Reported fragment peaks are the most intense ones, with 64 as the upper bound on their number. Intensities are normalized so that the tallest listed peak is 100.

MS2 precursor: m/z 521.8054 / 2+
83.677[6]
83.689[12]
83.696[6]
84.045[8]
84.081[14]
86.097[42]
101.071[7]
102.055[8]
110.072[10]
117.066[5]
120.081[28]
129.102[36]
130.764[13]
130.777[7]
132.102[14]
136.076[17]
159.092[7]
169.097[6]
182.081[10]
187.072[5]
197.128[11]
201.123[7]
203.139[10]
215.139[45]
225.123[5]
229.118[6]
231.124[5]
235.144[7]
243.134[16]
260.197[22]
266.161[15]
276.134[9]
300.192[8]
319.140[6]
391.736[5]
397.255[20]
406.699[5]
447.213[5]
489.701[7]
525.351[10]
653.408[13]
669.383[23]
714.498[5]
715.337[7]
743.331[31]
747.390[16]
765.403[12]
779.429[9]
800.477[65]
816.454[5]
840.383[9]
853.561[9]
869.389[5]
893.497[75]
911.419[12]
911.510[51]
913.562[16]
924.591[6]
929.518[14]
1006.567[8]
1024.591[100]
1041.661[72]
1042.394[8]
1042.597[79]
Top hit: ELFQKHKL
Match confidence: 95%
PTMs: none
Molecular formula: C49H79N13O12
Precursor error: -0.8 ppm
Intensity explained: 49%
Bond coverage: 7 of 7
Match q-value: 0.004
From protein: Transmembrane protein 87B (TMEM87B, Q96K49)
Residues: 107-114
Organism: Homo sapiens
Annotated peaks:
m/z 84.045: imm. E-18
m/z 84.081: imm. K-17
m/z 86.097: imm. L/I
m/z 101.071: imm. Q
m/z 102.055: a1
m/z 110.072: imm. H
m/z 120.081: imm. F
m/z 132.102: y1
m/z 215.139: a2
m/z 225.123: b2-18
m/z 243.134: b2
m/z 260.197: y2
m/z 397.255: y3
m/z 525.351: y4
m/z 653.408: y5
m/z 765.403: b6-18
m/z 800.477: y6
m/z 893.497: b7-18
m/z 911.510: b7
m/z 913.562: y7
m/z 1042.597: p

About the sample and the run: Source organism: Homo sapiens. Recorded for this sample: material: lung tumor tissue; clinical group: non-small cell lung carcinoma; extract: MHC class I immunoprecipitation (W6/32), eluted peptides. Enzyme: none (no digestion step). MS instrument: orbitrap.